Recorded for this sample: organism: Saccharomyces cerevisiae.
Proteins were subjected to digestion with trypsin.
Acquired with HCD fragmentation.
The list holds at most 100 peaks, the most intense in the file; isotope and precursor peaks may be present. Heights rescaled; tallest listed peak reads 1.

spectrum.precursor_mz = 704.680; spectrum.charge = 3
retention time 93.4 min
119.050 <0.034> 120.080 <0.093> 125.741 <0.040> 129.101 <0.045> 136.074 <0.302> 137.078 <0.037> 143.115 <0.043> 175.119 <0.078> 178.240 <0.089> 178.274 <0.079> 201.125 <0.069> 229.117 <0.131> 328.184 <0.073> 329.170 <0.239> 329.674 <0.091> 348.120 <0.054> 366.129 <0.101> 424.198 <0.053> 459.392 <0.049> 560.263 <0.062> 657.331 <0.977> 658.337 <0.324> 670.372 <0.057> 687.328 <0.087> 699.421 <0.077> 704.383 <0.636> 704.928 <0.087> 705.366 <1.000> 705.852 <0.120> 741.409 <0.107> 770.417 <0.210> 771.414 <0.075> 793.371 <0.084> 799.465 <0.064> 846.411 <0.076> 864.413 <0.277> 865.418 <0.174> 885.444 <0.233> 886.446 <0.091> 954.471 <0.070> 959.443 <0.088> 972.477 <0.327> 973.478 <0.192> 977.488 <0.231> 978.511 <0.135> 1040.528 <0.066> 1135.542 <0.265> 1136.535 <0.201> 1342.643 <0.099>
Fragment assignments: imm. F = 120.080 | imm. Y = 136.074 | imm. Y+i = 137.078 | y1 = 175.119 | int TV = 201.125 | int DL = 229.117 | y5(2+) = 329.170 | y5(2+)+i = 329.674 | int YSD-H2O = 348.120 | int YSD = 366.129 | b8-NH3(2+) = 424.198 | y5 = 657.331 | y5+i = 658.337 | y6 = 770.417 | y6+i = 771.414 | b7 = 793.371 | b8-H2O = 846.411 | b8 = 864.413 | b8+i = 865.418 | y7 = 885.444 | y7+i = 886.446 | y8-H2O = 954.471 | y8 = 972.477 | y8+i = 973.478 | b9 = 977.488 | y9 = 1135.542 | y9+i = 1136.535
Putative IDs:
- N(deam)DKFTVSAIYSDLPQQER 0.80
Observed mass: 2111.018 Da